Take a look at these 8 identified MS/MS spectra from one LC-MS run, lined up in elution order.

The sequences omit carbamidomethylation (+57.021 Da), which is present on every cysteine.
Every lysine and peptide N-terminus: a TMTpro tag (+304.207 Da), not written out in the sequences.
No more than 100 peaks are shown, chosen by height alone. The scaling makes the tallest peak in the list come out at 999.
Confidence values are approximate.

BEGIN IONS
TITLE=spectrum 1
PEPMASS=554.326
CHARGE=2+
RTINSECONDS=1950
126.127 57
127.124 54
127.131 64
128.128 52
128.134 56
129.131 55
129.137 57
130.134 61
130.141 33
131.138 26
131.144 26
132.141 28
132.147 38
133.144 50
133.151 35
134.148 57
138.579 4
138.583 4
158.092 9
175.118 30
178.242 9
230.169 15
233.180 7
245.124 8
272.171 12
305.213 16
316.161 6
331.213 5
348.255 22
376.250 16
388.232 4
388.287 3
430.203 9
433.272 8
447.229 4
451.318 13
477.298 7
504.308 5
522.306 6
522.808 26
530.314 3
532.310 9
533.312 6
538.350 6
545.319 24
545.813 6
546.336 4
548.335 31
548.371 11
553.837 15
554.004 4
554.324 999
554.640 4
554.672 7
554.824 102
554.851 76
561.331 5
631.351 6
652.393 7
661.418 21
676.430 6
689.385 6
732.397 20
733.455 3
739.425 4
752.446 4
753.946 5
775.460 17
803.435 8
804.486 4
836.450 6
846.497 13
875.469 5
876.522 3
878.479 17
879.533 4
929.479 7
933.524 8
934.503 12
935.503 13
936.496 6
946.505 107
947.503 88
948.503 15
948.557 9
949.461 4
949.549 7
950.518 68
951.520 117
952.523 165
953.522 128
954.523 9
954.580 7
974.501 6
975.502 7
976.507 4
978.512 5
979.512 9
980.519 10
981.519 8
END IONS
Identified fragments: 175.12 is y1 +R, 447.23 is y4 +NAS, 631.35 is y6 +AI, 732.40 is y7 +T, 376.25 is b1 +A, 477.30 is b2 +T, 548.34 is b3 +A, 661.42 is b4 +I, 775.46 is b5 +N, 846.50 is b6 +A, 933.52 is b7 +S, 158.09 is y1-NH3, 245.12 is y2-NH3, 316.16 is y3-NH3, 430.20 is y4-NH3, 348.26 is a1, 545.32 is prec-H2O++, 545.81 is prec-NH3++, 554.32 is prec++, 305.21 is tag ion, 126.13 is reporter, 127.12 is reporter, 127.13 is reporter, 128.13 is reporter, 128.13 is reporter, 129.13 is reporter, 129.14 is reporter, 130.13 is reporter, 130.14 is reporter, 131.14 is reporter, 131.14 is reporter, 132.14 is reporter, 132.15 is reporter, 133.14 is reporter, 133.15 is reporter, 134.15 is reporter, 554.82 is prec++ M+1
Rank 1: ATAINASR
Posterior probability: 99%

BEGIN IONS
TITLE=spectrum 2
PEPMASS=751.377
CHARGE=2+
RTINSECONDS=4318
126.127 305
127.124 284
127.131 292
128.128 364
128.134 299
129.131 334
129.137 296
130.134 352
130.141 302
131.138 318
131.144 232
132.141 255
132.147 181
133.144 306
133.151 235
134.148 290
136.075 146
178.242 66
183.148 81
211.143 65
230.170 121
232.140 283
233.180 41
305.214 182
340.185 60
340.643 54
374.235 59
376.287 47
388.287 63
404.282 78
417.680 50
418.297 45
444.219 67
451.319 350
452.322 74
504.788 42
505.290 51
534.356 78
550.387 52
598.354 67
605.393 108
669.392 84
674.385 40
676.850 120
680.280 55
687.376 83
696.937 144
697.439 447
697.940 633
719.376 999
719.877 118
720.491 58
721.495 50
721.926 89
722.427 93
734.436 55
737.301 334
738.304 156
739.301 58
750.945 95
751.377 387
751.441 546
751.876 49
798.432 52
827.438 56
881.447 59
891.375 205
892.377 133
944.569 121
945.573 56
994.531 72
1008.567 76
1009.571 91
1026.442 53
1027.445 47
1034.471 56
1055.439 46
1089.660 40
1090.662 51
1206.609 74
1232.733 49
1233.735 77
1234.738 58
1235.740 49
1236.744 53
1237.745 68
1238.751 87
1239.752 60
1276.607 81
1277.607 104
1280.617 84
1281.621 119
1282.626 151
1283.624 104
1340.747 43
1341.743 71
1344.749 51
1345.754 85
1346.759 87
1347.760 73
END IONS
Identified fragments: 232.14 is y2 +GR, 444.22 is y4 +PD, 404.28 is b1 +V, 1034.47 is y9-CH4SO, 881.45 is b5-CH4SO, 994.53 is b6-CH4SO, 1206.61 is b8-CH4SO, 376.29 is a1, 719.38 is prec-CH4SO++, 751.38 is prec++, 305.21 is tag ion, 126.13 is reporter, 127.12 is reporter, 127.13 is reporter, 128.13 is reporter, 128.13 is reporter, 129.13 is reporter, 129.14 is reporter, 130.13 is reporter, 130.14 is reporter, 131.14 is reporter, 131.14 is reporter, 132.14 is reporter, 132.15 is reporter, 133.14 is reporter, 133.15 is reporter, 134.15 is reporter, 719.88 is prec-CH4SO++ M+1, 751.88 is prec++ M+1
Rank 1: VSCM(ox)FIPDGR
Posterior probability: 90%

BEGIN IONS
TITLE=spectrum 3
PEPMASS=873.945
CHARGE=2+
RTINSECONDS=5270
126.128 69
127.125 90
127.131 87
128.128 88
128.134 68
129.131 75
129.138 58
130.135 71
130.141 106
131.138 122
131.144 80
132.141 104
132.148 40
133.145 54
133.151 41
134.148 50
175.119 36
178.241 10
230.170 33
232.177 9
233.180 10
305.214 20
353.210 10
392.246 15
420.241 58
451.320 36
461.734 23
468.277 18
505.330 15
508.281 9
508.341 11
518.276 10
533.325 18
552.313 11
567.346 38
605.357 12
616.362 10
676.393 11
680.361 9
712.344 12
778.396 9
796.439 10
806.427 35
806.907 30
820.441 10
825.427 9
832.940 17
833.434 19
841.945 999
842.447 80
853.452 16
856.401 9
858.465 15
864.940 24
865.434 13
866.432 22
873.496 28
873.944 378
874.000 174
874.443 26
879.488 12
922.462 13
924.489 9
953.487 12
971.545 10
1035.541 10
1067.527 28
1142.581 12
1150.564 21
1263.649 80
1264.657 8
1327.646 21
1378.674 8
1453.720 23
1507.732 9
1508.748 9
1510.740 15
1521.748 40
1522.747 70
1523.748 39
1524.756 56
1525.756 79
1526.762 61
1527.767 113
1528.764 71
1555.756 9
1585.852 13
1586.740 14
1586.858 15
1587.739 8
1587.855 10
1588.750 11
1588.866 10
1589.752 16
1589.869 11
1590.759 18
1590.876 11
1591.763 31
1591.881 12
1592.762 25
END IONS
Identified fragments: 175.12 is y1 +R, 552.31 is y4 +TYI, 712.34 is y5 +C, 825.43 is y6 +L, 953.49 is y7 +Q, 1067.53 is y8 +N, 1327.65 is y10 +LM(ox), 420.24 is b1 +D, 533.33 is b2 +L, 680.36 is b3 +M(ox), 922.46 is b5 +NQ, 1035.54 is b6 +L, 1150.56 is y9-CH4SO, 1263.65 is y10-CH4SO, 616.36 is b3-CH4SO, 858.47 is b5-CH4SO, 971.55 is b6-CH4SO, 1555.76 is b10-NH3, 392.25 is a1, 505.33 is a2, 841.95 is prec-CH4SO++, 864.94 is prec-H2O++, 873.94 is prec++, 305.21 is tag ion, 126.13 is reporter, 127.13 is reporter, 127.13 is reporter, 128.13 is reporter, 128.13 is reporter, 129.13 is reporter, 129.14 is reporter, 130.14 is reporter, 130.14 is reporter, 131.14 is reporter, 131.14 is reporter, 132.14 is reporter, 132.15 is reporter, 133.15 is reporter, 133.15 is reporter, 134.15 is reporter, 842.45 is prec-CH4SO++ M+1, 865.43 is prec-H2O++ M+1, 874.44 is prec++ M+1, 1264.66 is y10-CH4SO M+1
Rank 1: DLM(ox)NQLCTYIR
Posterior probability: 90%

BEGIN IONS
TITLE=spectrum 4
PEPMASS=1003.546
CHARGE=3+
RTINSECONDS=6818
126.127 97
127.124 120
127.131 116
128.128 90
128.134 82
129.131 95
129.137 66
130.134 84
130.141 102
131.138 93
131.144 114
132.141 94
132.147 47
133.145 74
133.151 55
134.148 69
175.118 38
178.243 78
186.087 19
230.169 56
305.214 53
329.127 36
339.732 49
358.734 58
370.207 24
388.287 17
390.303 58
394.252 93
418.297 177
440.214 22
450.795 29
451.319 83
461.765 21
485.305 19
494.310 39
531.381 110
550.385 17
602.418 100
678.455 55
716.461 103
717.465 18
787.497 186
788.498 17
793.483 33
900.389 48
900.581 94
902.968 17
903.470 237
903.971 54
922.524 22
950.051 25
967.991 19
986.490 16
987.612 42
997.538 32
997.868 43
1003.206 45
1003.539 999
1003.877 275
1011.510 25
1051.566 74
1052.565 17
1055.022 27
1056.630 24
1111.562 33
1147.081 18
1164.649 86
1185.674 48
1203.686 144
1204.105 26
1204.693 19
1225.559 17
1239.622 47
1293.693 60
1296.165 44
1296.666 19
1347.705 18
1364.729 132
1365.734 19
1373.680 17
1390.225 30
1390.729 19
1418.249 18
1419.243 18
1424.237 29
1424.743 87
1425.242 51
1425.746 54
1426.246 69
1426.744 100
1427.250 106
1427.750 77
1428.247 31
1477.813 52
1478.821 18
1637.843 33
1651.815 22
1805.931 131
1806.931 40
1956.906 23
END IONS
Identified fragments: 175.12 is y1 +R, 678.46 is y3 +KA, 339.73 is y3++, 793.48 is y4 +D, 922.52 is y5 +E, 461.77 is y5++, 1051.57 is y6 +E, 1164.65 is y7 +I, 1293.69 is y8 +E, 1364.73 is y9 +A, 1477.81 is y10 +L, 1637.84 is y11 +C, 1805.93 is y13 +PA, 903.47 is y13++, 967.99 is y14++ +E, 1011.51 is y15++ +S, 1055.02 is y16++ +S, 1111.56 is y17++ +L, 1147.08 is y18++ +A, 1204.11 is y19++ +N, 1239.62 is y20++ +A, 1296.17 is y21++ +I, 418.30 is b1 +I, 531.38 is b2 +I, 602.42 is b3 +A, 716.46 is b4 +N, 787.50 is b5 +A, 900.58 is b6 +L, 987.61 is b7 +S, 1203.69 is b9 +SE, 1347.71 is y9-NH3, 1056.63 is b8-H2O, 1185.67 is b9-H2O, 390.30 is a1, 997.54 is prec-H2O+++, 1003.54 is prec+++, 186.09 is int(AN), 329.13 is int(PAC), 370.21 is int(IANA), 305.21 is tag ion, 126.13 is reporter, 127.12 is reporter, 127.13 is reporter, 128.13 is reporter, 128.13 is reporter, 129.13 is reporter, 129.14 is reporter, 130.13 is reporter, 130.14 is reporter, 131.14 is reporter, 131.14 is reporter, 132.14 is reporter, 132.15 is reporter, 133.15 is reporter, 133.15 is reporter, 134.15 is reporter, 717.47 is b4 M+1, 788.50 is b5 M+1, 903.97 is y13++ M+1, 997.87 is prec-H2O+++ M+1, 1003.88 is prec+++ M+1, 1052.57 is y6 M+1, 1204.69 is b9 M+1, 1296.67 is y21++ M+1, 1365.73 is y9 M+1, 1478.82 is y10 M+1, 1806.93 is y13 M+1
Rank 1: IIANALSSEPACLAEIEEDKAR
Posterior probability: 99%

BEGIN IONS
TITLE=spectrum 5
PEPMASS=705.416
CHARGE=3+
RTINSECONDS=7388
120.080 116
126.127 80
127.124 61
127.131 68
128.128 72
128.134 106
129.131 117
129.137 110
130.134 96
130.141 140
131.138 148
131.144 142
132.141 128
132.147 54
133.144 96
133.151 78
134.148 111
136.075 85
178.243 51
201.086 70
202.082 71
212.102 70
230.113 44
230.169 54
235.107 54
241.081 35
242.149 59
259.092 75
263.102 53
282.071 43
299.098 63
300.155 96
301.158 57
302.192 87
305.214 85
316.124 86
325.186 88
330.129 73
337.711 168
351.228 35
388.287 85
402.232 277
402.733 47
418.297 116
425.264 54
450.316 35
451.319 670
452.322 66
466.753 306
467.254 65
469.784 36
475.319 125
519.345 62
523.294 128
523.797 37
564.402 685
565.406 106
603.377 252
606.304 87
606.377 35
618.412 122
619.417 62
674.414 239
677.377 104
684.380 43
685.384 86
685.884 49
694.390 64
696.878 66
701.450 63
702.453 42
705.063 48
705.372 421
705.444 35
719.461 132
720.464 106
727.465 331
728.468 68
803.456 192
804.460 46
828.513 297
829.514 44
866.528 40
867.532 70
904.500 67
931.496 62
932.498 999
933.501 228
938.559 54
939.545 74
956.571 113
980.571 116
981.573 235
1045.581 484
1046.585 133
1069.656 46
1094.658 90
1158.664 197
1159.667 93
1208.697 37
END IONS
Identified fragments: 451.32 is y1 +K, 564.40 is y2 +L, 727.47 is y3 +Y, 828.51 is y4 +T, 956.57 is y5 +Q, 1069.66 is y6 +L, 475.32 is b2 +GI, 603.38 is b3 +Q, 674.41 is b4 +A, 803.46 is b5 +E, 932.50 is b6 +E, 1045.58 is b7 +I, 1158.66 is b8 +L, 938.56 is y5-H2O, 939.55 is y5-NH3, 469.78 is y5-H2O++, 904.50 is a6, 201.09 is int(AE), 212.10 is int(QT-H2O), 230.11 is int(QT), 241.08 is int(EE-H2O), 242.15 is int(IQ), 259.09 is int(EE), 330.13 is int(AEE), 136.08 is Y immonium, 305.21 is tag ion, 126.13 is reporter, 127.12 is reporter, 127.13 is reporter, 128.13 is reporter, 128.13 is reporter, 129.13 is reporter, 129.14 is reporter, 130.13 is reporter, 130.14 is reporter, 131.14 is reporter, 131.14 is reporter, 132.14 is reporter, 132.15 is reporter, 133.14 is reporter, 133.15 is reporter, 134.15 is reporter, 452.32 is y1 M+1, 565.41 is y2 M+1, 728.47 is y3 M+1, 804.46 is b5 M+1, 829.51 is y4 M+1, 933.50 is b6 M+1, 1046.59 is b7 M+1, 1159.67 is b8 M+1
Rank 1: GIQAEEILQTYLK
Posterior probability: 99%

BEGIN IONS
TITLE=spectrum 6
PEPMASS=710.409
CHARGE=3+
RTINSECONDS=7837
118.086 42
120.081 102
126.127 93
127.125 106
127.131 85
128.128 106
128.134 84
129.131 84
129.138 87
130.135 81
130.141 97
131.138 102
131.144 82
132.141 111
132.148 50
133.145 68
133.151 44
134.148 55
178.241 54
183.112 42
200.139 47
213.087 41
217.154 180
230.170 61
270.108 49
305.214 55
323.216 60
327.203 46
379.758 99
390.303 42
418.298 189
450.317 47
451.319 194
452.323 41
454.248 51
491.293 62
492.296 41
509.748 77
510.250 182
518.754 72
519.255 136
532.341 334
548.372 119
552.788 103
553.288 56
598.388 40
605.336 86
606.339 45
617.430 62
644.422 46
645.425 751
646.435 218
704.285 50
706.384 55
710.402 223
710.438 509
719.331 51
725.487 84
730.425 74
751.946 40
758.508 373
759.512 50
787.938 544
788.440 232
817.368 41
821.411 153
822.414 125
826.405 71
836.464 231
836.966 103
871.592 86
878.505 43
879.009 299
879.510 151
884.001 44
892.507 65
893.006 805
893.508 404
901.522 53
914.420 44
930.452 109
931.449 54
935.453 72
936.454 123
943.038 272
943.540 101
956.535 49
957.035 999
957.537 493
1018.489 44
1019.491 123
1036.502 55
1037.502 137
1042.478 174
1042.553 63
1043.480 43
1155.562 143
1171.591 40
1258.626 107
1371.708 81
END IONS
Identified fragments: 118.09 is y1 +V, 217.15 is y2 +V, 1042.55 is y9, 1171.59 is y10 +E, 1258.63 is y11 +S, 1371.71 is y12 +L, 418.30 is b1 +I, 532.34 is b2 +N, 645.43 is b3 +I, 758.51 is b4 +I, 871.59 is b5 +L, 730.43 is b10++, 787.94 is b11++ +D, 836.46 is b12++ +P, 893.01 is b13++ +L, 957.04 is b14++ +Q, 327.20 is y3-H2O, 884.00 is b13-H2O++, 390.30 is a1, 617.43 is a3, 213.09 is int(DP), 305.21 is tag ion, 126.13 is reporter, 127.13 is reporter, 127.13 is reporter, 128.13 is reporter, 128.13 is reporter, 129.13 is reporter, 129.14 is reporter, 130.14 is reporter, 130.14 is reporter, 131.14 is reporter, 131.14 is reporter, 132.14 is reporter, 132.15 is reporter, 133.15 is reporter, 133.15 is reporter, 134.15 is reporter, 759.51 is b4 M+1, 788.44 is b11++ M+1, 836.97 is b12++ M+1, 893.51 is b13++ M+1, 957.54 is b14++ M+1
Rank 1: INIILSETDRDPLQVV
Posterior probability: 99%

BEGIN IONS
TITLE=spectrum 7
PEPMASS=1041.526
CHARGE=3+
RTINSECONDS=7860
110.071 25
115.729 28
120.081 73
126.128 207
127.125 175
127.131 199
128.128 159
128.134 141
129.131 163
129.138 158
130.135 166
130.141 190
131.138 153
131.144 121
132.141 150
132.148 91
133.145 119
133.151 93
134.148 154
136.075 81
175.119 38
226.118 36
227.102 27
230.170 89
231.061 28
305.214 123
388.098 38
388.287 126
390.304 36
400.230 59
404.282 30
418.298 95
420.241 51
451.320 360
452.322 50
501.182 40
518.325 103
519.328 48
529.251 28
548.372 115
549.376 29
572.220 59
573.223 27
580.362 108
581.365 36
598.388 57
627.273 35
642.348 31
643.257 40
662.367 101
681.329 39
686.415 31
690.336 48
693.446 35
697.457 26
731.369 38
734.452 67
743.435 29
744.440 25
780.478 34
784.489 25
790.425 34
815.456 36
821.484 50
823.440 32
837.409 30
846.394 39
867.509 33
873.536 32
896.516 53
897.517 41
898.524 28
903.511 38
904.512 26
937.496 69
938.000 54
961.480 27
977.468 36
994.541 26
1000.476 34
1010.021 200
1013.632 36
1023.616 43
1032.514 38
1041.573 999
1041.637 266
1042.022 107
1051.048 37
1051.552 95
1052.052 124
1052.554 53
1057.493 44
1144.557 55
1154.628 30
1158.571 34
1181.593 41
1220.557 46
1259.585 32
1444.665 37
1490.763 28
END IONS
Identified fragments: 451.32 is y1 +K, 734.45 is y3 +PW, 821.48 is y4 +S, 1181.59 is y7 +CAE, 420.24 is b1 +D, 662.37 is b3 +LE, 961.48 is b6 +PSD, 1032.51 is b7 +A, 120.08 is F immonium, 136.08 is Y immonium, 305.21 is tag ion, 126.13 is reporter, 127.13 is reporter, 127.13 is reporter, 128.13 is reporter, 128.13 is reporter, 129.13 is reporter, 129.14 is reporter, 130.14 is reporter, 130.14 is reporter, 131.14 is reporter, 131.14 is reporter, 132.14 is reporter, 132.15 is reporter, 133.15 is reporter, 133.15 is reporter, 134.15 is reporter, 452.32 is y1 M+1
Rank 1: DLEPSDATYTALFNVCAESPWK
Posterior probability: 90%

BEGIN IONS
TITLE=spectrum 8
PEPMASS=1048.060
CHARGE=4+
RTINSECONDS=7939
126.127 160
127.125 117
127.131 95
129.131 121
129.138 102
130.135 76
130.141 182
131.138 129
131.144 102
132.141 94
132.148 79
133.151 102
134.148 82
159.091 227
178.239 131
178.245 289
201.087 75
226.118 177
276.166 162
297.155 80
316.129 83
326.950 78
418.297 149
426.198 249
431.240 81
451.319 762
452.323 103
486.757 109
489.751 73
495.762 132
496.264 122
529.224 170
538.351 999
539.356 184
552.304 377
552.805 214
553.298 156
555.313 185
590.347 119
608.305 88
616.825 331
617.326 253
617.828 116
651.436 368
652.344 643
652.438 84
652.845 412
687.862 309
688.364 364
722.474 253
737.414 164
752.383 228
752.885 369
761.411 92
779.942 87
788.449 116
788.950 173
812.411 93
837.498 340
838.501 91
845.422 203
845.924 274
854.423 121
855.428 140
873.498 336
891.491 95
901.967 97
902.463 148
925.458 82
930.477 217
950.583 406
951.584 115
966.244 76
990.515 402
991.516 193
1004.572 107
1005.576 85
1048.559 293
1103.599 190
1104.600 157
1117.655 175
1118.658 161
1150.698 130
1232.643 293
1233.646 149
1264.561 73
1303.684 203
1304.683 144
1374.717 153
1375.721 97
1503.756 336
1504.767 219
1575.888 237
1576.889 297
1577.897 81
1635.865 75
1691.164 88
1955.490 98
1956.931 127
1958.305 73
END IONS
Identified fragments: 451.32 is y1 +K, 538.35 is y2 +S, 651.44 is y3 +L, 722.47 is y4 +A, 837.50 is y5 +D, 950.58 is y6 +L, 1150.70 is y8 +SI, 1575.89 is y12, 788.45 is y12++, 418.30 is b1 +L, 761.41 is b5, 990.52 is b7 +TQ, 1103.60 is b8 +L, 1232.64 is b9 +E, 1303.68 is b10 +A, 1374.72 is b11 +A, 1503.76 is b12 +E, 779.94 is y12-NH3++, 297.16 is int(PQA), 426.20 is int(PQAE), 159.09 is W immonium, 126.13 is reporter, 127.13 is reporter, 127.13 is reporter, 129.13 is reporter, 129.14 is reporter, 130.14 is reporter, 130.14 is reporter, 131.14 is reporter, 131.14 is reporter, 132.14 is reporter, 132.15 is reporter, 133.15 is reporter, 134.15 is reporter, 452.32 is y1 M+1, 539.36 is y2 M+1, 652.44 is y3 M+1, 788.95 is y12++ M+1, 838.50 is y5 M+1, 951.58 is y6 M+1, 991.52 is b7 M+1, 1104.60 is b8 M+1, 1233.65 is b9 M+1, 1304.68 is b10 M+1, 1375.72 is b11 M+1, 1504.77 is b12 M+1, 1576.89 is y12 M+1, 1577.90 is y12 M+2
Rank 1: LGGDNTQLEAAEWLGLLGDEQVPQAESILDALSK
Posterior probability: 90%

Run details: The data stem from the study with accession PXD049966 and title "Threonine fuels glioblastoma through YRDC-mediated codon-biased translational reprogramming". Organism of origin: Homo sapiens. Cell pellets lysed in NP-40 buffer with protease and phosphatase inhibitors; 50 µg protein trypsin-digested, TMTpro labelled, fractionated, and analysed on an Orbitrap Fusion Lumos with MS2 acquisition. Conditions of this sample: strain: GSC456; material: glioblastoma stem cells; health: glioblastoma; fraction: 04. Cleaved with trypsin. The instrument in this experiment was Orbitrap Fusion Lumos; ions were fragmented by HCD.